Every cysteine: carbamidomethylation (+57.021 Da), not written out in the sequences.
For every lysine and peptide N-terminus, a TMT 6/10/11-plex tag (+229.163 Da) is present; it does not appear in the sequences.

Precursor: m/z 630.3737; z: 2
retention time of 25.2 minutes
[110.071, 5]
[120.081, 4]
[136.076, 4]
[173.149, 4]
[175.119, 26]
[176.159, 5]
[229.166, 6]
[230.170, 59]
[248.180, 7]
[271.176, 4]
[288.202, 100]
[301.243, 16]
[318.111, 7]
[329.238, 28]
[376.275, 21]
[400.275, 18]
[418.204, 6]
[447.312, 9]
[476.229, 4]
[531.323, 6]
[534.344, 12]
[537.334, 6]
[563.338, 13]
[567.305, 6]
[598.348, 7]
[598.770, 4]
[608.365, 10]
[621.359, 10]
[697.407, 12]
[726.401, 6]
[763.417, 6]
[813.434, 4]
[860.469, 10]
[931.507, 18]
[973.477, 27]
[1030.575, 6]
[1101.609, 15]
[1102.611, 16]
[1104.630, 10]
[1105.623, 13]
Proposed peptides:
1) VAYYSAK	99%
Elemental formula: C54[13C]8H96N10[15N]2O15
Theoretical neutral mass: 1258.7327 Da
Matched intensity: 42%
Bonds covered: 6 of 6
Protein: Menaquinol oxidoreductase (DQK91_17335, A0A6P1ZDW8)
Position in protein: 119-125
Neutral mass: 1258.733 Da
Assigned peaks: imm. Y 136.076, intact tag 230.170, a1 301.243, b1 329.238, y1 376.275, b2 400.275, y2 447.312, y3 534.344, b3 563.338, y4 697.407, b4 726.401, b5 813.434, y5 860.469, y6 931.507

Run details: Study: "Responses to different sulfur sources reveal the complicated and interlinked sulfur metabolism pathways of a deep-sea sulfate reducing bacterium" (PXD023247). Sample from Oceanidesulfovibrio marinus. Sample conditions: run type: fraction series; strain: CS1; material: cells. Proteins were subjected to digestion with trypsin. Measured on Q Exactive Plus (HCD).